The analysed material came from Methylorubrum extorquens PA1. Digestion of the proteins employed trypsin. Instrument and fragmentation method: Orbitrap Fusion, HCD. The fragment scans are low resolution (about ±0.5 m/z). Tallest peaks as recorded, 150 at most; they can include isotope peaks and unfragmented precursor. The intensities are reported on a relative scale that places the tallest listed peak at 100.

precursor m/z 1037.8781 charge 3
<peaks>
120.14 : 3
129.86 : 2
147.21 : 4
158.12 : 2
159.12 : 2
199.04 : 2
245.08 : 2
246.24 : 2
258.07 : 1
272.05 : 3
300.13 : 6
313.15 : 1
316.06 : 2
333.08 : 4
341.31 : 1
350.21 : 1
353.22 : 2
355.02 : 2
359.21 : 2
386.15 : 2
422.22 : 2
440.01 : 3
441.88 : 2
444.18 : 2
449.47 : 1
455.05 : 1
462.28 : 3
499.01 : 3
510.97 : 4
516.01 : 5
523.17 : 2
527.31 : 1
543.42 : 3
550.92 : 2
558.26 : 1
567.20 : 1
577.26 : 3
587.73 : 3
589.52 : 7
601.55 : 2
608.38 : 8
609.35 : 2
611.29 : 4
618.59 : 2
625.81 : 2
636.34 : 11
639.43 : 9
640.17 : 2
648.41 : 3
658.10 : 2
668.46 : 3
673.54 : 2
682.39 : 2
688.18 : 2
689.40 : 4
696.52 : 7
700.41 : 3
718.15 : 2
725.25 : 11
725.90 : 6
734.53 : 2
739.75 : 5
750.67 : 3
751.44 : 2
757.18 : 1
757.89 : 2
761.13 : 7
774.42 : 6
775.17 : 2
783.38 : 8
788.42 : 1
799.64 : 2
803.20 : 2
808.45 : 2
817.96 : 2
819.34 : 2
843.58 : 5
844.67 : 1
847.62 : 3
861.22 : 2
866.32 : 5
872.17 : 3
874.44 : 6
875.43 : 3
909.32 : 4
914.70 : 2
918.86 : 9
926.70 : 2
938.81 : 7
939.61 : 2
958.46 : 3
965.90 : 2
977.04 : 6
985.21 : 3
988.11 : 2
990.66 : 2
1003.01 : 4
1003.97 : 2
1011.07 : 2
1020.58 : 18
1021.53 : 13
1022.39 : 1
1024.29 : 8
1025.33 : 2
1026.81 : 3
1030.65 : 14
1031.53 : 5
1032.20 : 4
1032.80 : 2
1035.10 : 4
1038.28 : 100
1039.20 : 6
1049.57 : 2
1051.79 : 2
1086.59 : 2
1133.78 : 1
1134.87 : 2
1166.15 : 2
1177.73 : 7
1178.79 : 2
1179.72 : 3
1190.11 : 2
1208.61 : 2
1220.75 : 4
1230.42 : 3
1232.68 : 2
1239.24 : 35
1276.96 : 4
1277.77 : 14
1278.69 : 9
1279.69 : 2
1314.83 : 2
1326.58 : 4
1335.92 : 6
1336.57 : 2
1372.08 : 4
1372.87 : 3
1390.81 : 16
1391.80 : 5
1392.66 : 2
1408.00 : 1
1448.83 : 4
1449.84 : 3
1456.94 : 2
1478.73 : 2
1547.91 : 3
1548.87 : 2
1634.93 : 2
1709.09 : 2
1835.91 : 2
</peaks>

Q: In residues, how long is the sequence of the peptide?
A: 30 residues long.

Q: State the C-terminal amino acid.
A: Lysine [K].

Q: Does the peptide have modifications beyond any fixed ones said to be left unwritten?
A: No modifications to list.

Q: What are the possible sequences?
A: AIDAAGHPALLFVDGVSSIGSLPFKADEWK (near certain, 99%)

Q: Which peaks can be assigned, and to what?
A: immonium F = 120.14; y1 = 147.21; immonium W = 159.12; b3 = 300.13; b4-H2O = 353.22; y3 = 462.28; y8(2+) = 510.97; b11(2+) = 516.01; y4 = 577.26; b12(2+) = 589.52; a7 = 608.38; b7 = 636.34; y5 = 648.41; b15(2+) = 725.25; b16(2+) = 774.42; b17(2+) = 817.96; y24(3+) = 872.17; y17(2+) = 918.86; y8 = 1020.58; y8 13C = 1021.53; b11 = 1030.65; b11 13C = 1031.53; precursor-H2O(3+) = 1032.20; y9 = 1133.78; b12 = 1177.73; b12 13C = 1178.79; y22(2+) = 1190.11; y10 = 1220.75; b25(2+) = 1232.68; y11 = 1277.77; y11 13C = 1278.69; y25(2+) = 1335.92; y12 = 1390.81; b15 = 1448.83; b15 13C = 1449.84; b16 = 1547.91; b16 13C = 1548.87; b17 = 1634.93; y17 = 1835.91

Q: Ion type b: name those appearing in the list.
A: b3, b7, b11, b12, b15, b16, b17 and b25.